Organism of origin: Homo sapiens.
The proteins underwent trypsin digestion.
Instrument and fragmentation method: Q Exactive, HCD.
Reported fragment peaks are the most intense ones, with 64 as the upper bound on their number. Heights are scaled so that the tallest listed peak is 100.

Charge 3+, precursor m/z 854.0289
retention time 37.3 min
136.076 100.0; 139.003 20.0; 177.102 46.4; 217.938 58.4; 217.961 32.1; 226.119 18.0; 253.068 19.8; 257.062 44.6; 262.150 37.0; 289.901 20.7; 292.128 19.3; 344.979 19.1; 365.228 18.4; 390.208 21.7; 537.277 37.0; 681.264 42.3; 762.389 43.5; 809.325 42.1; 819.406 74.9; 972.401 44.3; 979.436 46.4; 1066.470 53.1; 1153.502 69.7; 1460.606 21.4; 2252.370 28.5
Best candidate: [Carbamidomethyl]-FSTQC[Carbamidomethyl]QYQGSYSSC[Carbamidomethyl]GPQFQSR (70%)
Assigned peaks: Y immonium = 136.076; y7 = 819.406; y10 = 1153.502; y9 = 1066.470; y8 = 979.436; a1 = 177.102; y6 = 762.389; b5 = 681.264; b6 = 809.325; y4 = 537.277; y2 = 262.150; y3 = 390.208; y13 = 1460.606; b2 = 292.128; int(PQ) = 226.119